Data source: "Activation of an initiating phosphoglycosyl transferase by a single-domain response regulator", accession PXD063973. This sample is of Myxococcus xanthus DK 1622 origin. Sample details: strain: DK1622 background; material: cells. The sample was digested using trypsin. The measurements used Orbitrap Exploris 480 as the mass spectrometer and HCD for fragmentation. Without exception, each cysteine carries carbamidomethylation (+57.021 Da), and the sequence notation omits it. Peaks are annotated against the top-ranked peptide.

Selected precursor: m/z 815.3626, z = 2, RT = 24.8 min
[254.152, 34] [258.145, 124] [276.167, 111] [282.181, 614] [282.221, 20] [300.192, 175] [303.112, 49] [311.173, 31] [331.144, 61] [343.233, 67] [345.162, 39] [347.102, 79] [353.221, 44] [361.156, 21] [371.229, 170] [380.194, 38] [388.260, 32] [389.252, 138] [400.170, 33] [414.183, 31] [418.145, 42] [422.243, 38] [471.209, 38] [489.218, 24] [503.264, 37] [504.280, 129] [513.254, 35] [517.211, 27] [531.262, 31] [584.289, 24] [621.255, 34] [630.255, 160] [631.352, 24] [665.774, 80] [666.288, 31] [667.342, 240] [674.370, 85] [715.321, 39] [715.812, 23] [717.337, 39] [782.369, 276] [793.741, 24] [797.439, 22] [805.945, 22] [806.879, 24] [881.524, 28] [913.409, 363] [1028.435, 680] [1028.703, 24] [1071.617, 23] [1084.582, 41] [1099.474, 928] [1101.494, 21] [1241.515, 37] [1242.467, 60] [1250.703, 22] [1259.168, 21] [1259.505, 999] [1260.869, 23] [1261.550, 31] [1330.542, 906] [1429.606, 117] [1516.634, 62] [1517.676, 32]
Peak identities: 276.167 y2 | 389.252 y3 | 504.280 y4 | 667.342 y5 | 782.369 y6 | 913.409 y7 | 1028.435 y8 | 1099.474 y9 | 1259.505 y10 | 630.255 y10++ | 1330.542 y11 | 665.774 y11++ | 1429.606 y12 | 1516.634 y13 | 300.192 b3 | 371.229 b4 | 531.262 b5 | 1242.467 y10-NH3 | 621.255 y10-H2O++ | 282.181 b3-H2O | 353.221 b4-H2O | 513.254 b5-H2O | 584.289 b6-H2O | 343.233 a4 | 503.264 a5 | 258.145 SVA internal | 303.112 ACA internal | 331.144 VAC internal | 347.102 CAD internal
Likeliest peptide: LSVACADMDYDITR - 0.99
PTMs: only the fixed ones
Elemental formula: C67H108N18O25S2
Calculated monoisotopic mass: 1628.7174 Da
Bond coverage: 12 of 13
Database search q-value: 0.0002
Protein match: Aromatic amino acid hydroxylase, biopterin-dependent (MXAN_5127, Q1D242)
Location: 257-270